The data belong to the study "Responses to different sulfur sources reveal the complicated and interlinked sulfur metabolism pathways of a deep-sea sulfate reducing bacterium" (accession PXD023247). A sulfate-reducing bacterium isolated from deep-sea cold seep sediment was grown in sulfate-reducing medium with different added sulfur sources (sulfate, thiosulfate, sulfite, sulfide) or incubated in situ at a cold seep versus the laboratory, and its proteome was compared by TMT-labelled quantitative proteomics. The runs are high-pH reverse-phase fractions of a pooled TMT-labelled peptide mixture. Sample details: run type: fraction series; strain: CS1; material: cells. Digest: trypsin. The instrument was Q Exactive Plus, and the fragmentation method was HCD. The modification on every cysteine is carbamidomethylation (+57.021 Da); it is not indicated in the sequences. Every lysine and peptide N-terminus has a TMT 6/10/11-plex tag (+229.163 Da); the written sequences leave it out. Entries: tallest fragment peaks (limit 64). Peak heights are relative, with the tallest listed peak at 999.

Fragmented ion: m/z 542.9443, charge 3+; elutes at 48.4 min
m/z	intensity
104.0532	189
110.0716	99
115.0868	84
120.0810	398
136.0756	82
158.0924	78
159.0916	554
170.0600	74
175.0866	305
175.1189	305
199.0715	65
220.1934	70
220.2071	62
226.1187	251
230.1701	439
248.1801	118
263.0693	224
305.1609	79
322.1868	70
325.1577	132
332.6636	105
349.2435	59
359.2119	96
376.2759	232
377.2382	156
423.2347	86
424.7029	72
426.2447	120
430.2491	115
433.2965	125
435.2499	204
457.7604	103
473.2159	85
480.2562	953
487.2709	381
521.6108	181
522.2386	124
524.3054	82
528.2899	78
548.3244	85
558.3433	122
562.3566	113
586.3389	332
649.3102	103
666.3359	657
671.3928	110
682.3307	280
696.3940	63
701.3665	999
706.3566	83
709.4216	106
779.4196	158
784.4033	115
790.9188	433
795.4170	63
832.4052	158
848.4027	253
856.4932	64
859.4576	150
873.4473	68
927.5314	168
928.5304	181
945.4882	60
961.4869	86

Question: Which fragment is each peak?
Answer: 175.1189: y(1), 322.1868: y(2), 423.2347: y(3), 480.2562: y(4), 666.3359: y(5), 779.4196: y(6), 359.2119: b(1), 430.2491: b(2), 487.2709: b(3), 586.3389: b(4), 701.3665: b(5), 848.4027: b(6), 961.4869: b(7), 158.0924: y(1)-NH3, 305.1609: y(2)-NH3, 649.3102: y(5)-NH3, 325.1577: y(5)-NH3^2+, 784.4033: b(6)-CH4SO, 558.3433: a(4), 521.6108: precursor-CH4SO^3+, 263.0693: internal-DM(ox), 104.0532: imm(M), 120.0810: imm(F), 159.0916: imm(W), 230.1701: tag ion

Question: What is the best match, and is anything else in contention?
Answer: EAGVDM(ox)LWGTFR
Estimated probability: 99%